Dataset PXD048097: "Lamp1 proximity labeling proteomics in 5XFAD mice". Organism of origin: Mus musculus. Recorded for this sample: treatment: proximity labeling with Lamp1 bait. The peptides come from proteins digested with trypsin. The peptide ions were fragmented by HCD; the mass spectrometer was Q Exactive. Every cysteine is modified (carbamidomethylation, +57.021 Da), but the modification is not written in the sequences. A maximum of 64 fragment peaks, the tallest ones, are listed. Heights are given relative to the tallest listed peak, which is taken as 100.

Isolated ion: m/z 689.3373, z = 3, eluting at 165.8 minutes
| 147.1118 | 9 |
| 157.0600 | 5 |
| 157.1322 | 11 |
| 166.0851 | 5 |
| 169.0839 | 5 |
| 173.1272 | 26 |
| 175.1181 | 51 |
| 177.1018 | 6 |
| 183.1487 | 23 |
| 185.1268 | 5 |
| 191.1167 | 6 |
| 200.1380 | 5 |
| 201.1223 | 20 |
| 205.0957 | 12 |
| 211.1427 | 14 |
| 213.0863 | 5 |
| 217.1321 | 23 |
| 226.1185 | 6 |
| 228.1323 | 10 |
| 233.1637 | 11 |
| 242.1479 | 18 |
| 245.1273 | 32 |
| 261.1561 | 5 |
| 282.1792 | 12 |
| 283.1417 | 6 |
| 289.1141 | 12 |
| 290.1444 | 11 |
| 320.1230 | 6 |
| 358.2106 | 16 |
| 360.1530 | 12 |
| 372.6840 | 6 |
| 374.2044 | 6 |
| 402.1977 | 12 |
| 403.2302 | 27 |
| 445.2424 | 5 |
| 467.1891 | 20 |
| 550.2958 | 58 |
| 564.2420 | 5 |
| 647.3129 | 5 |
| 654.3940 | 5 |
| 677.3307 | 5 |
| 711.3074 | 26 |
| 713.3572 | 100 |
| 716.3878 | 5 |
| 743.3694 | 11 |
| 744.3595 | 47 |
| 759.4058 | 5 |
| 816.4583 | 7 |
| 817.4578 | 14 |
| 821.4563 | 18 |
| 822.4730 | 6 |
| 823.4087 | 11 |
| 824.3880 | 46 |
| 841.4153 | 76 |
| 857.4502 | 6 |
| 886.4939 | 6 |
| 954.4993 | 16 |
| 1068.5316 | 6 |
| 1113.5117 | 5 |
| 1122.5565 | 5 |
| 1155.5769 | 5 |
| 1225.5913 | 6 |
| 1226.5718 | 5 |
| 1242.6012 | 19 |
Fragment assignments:
IS-CO internal: 173.13
y1: 175.12
a2: 177.10
NI-CO internal: 200.14
IS internal: 201.12
b2: 205.10
DP internal: 213.09
PF-CO internal: 217.13
NI internal: 228.13
FI-CO internal: 233.16
IQ internal: 242.15
PF internal: 245.13
FI internal: 261.16
SSN internal: 289.11
y2: 290.14
GFD internal: 320.12
PFI internal: 358.21
FDP internal: 360.15
ISSN internal: 402.20
y3: 403.23
PFIS internal: 445.24
b4: 467.19
y4: 550.30
b5: 564.24
b6: 711.31
y5: 713.36
y12-NH3++: 743.37
y6-H2O: 823.41
b7: 824.39
y6: 841.42
y7: 954.50
y8: 1068.53
y9: 1155.58
b11: 1225.59
y10: 1242.60
Leading candidate: FGFDPFISSNIQYFLDR (prob. 99%)
Modifications: none
Monoisotopic mass: 2064.9945 Da
Mass error: -2.2 ppm
Matched intensity: 74%
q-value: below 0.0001